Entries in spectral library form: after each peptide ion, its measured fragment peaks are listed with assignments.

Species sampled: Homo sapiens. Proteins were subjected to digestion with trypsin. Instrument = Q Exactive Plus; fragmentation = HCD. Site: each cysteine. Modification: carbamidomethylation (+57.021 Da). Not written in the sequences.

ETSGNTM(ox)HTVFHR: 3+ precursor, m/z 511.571
101.071 21
102.055 10 a1+
110.072 70 immonium H
115.087 13
120.081 96 immonium F
129.066 14
129.102 100
130.087 35
136.076 56
140.071 42
143.081 9
145.061 18
147.113 37
154.050 25
158.080 8
167.081 12
171.077 9
173.129 14
175.119 69 y1+
177.103 91
185.092 23
185.165 14
189.087 8
195.076 9
203.103 14 a2+
205.097 15
213.086 15 b2-H2O+
226.119 11
251.149 9
264.100 9
272.173 10
363.202 9
389.708 11 y6-H2O++
411.715 11
440.234 16
459.247 32 y3+
460.244 11
468.837 12
495.741 8
527.746 10
534.246 8
539.262 12
547.787 9
557.287 14
558.318 16 y4+
561.297 8
571.267 15 y9-NH3++
579.779 13 y9++
582.280 8
608.794 10
611.294 17
619.802 16
631.807 23
652.310 22
659.359 33 y5+
663.806 23
720.341 12
721.344 14
722.346 15
748.396 11
766.397 12
782.366 10
796.416 20 y6+
894.496 10
Reliability: secure, 99%

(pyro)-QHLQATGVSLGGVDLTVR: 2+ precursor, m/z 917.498
101.072 32 immonium Q
101.935 20
101.942 53
102.054 23
110.072 29 immonium H
120.081 57
129.102 65
130.086 25
136.076 54
147.113 44
157.133 58
175.119 84 y1+
185.128 85
185.163 20
197.129 25
201.124 25
221.103 20 a2+
221.129 21
228.134 71 internal LGG
229.118 19
235.119 20
243.134 28
244.166 33
249.098 96 b2+
249.123 23
284.197 23
303.177 47
311.173 17
328.189 18 internal VDL
333.191 18
362.180 65 b3+
379.210 24 internal HLQ
462.237 23
488.319 43 y4+
490.242 100 b4+
559.327 18
561.275 64 b5+
603.351 18 y5+
644.312 30 b6-H2O+
678.313 24
701.340 19 b7-H2O+
743.358 18
759.450 18 y7+
787.415 28
816.455 46 y8+
873.451 21
899.456 58
900.445 43
920.407 72
930.518 19
942.568 20
1013.598 22
1016.583 69 y10+
1033.490 59
1089.566 24
1128.528 19
1162.528 100
1172.670 68 y12+
1175.604 30
1176.604 34
1273.711 46 y13+
1275.617 79
1344.738 46 y14+
1422.695 61
Reliability: secure, 99%